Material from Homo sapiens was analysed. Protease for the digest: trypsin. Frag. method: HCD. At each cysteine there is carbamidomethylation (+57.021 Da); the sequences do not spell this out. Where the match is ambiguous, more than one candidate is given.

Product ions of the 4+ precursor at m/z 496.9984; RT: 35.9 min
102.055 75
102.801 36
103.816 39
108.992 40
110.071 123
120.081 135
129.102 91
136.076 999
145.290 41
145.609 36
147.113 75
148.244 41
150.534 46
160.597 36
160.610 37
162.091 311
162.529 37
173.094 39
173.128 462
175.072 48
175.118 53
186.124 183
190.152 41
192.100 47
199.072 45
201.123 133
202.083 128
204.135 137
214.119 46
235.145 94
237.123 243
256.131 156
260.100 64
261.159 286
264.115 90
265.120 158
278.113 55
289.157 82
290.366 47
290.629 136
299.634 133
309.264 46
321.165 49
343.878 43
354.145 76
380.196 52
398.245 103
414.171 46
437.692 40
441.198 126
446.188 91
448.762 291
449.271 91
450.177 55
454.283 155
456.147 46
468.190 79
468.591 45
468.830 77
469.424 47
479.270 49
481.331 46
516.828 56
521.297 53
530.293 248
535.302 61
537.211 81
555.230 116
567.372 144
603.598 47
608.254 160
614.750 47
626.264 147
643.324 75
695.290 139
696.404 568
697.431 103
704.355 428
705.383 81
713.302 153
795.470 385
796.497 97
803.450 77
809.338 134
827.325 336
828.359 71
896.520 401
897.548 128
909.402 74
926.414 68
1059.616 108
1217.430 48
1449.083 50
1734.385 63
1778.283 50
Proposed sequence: ESHNSASNVYTVELHIGK
Est. probability: 0.99
Alternative assignments: -
Modified residues: none
Formula: C85H133N25O30
Bond coverage: 13 of 17
From protein: Myosin-binding protein C, fast-type (MYBPC2, Q14324)
Protein's organism: Homo sapiens
Order not shown by the fragments: E1-H3, S7-N8, H15-I16
Peaks accounted for: 136.076 = imm Y, 696.404 = y6, 173.128 = int TV-CO, 896.520 = y8, 795.470 = y7, 827.325 = b8, 448.762 = y8 2+, 530.293 = y9 2+, 237.123 = int YT-CO, 186.124 = y2-H2O, 608.254 = b6-H2O, 265.120 = int YT, 454.283 = y4, 626.264 = b6, 567.372 = y5, 204.135 = y2, 201.123 = int TV, 202.083 = int NS, 110.071 = imm H, 398.245 = y7 2+, 129.102 = y1-H2O, 537.211 = b5-H2O, 468.190 = b4, 354.145 = b3, 147.113 = y1, 102.055 = a1, 926.414 = b9, 278.113 = b5 2+, 450.177 = b4-H2O, 521.297 = y9-H2O 2+, 380.196 = int ELH, 414.171 = b8 2+, 214.119 = int NV, 199.072 = b2-H2O